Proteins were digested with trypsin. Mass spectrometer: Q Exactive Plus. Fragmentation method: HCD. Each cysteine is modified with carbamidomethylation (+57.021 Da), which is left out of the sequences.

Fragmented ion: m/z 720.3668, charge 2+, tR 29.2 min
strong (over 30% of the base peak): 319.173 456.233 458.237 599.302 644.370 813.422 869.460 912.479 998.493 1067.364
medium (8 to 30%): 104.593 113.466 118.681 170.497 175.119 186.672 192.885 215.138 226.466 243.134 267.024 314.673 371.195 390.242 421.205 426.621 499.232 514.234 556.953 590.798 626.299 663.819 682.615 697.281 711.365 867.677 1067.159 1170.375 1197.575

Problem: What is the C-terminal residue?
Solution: R, arginine.

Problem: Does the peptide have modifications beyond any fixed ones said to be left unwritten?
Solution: The answer is no.

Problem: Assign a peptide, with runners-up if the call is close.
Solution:
#1 LEQAETQLAHSGR (99%)

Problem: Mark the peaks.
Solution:
y1: 175.12
a2: 215.14
b2: 243.13
y3: 319.17
b3: 371.20
y4: 456.23
y11-NH3++: 590.80
y11++: 599.30
y12++: 663.82
parent-H2O++: 711.37
y8: 869.46
y9: 998.49
y11: 1197.58